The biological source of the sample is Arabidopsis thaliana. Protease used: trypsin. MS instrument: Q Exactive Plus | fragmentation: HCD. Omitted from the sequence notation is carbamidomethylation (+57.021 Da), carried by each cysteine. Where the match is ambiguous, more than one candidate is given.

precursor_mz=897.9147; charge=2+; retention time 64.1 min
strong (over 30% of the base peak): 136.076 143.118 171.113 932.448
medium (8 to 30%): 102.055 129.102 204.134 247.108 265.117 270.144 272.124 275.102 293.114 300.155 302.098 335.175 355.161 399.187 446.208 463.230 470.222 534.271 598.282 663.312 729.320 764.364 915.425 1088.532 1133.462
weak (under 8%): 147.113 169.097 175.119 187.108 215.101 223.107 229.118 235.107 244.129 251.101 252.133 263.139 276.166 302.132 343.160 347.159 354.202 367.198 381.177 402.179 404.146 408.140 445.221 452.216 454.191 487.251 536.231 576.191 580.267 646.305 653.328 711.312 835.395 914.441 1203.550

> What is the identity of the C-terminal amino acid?
Lysine, K.

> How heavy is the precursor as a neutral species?
The neutral mass is 1793.815 Da, from (m/z − 1.00728) × 2.

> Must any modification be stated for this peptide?
No modification to report.

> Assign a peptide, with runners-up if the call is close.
{"AVEYEDGVPATEAQMGK": "99%"}

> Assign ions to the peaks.
102.055 imm(E), 129.102 y1-H2O, 136.076 imm(Y), 143.118 a2, 147.113 y1, 169.097 int. PA, 171.113 b2, 187.108 y2-NH3, 204.134 y2, 229.118 int. VE, 252.133 int. PAT-H2O, 265.117 int. EY-CO, 270.144 int. PAT, 272.124 int. DGV, 275.102 int. EY-H2O, 293.114 int. EY, 300.155 b3, 302.098 int. EDG, 302.132 int. ATE, 335.175 y3, 399.187 int. PATE, 408.140 int. YED, 445.221 y4-H2O, 446.208 y4-NH3, 463.230 y4, 470.222 int. PATEA, 534.271 y5, 598.282 int. PATEAQ, 663.312 y6, 764.364 y7, 835.395 y8, 914.441 y9-H2O, 915.425 y9-NH3, 932.448 y9, 1088.532 y11

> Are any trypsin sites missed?
No.

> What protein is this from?
Cytochrome c1 1, heme protein, mitochondrial (CYC1-1, Q9LK29), residues 234 to 250; it is shared, with other genes numbering 1.

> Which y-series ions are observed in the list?
y1, y2, y3, y4, y5, y6, y7, y8, y9 and y11.